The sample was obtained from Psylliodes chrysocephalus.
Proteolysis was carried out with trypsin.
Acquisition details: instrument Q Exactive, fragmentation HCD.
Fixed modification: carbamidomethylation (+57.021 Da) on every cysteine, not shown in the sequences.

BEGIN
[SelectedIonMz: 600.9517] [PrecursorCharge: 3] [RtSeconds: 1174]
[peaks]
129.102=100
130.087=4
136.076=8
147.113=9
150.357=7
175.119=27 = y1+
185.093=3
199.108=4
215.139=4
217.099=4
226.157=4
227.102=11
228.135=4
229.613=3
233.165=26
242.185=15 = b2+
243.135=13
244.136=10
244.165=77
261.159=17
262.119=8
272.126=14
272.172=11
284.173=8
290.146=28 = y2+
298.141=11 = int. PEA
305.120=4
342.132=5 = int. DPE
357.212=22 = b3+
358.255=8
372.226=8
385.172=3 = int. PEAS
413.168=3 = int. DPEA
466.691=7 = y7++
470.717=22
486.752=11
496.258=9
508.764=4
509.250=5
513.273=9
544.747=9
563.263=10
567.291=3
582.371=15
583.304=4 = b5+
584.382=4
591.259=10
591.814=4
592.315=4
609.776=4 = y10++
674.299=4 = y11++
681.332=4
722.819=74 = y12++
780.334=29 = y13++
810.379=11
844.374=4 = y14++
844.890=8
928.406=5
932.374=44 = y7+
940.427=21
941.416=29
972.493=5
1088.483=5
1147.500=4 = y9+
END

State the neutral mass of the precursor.
1799.833 Da; that is (m/z − 1.00728) times 3.

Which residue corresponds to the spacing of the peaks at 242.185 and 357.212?
Gap 115.027: aspartate (D), residue mass 115.027.

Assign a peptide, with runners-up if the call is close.
- IKDPEASKPEDWDDR 0.99

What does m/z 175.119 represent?
The annotation at m/z 175.119 is y1+, which stands for the last residue (R), charge 1+.

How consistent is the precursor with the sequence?
+0.4 ppm, based on a calculated m/z of 600.9515.

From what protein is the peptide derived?
Calreticulin (PSYICH_LOCUS3617, A0A9P0CJQ3), residues 207 to 221.

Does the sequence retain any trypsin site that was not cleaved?
Yes, 1: after K2.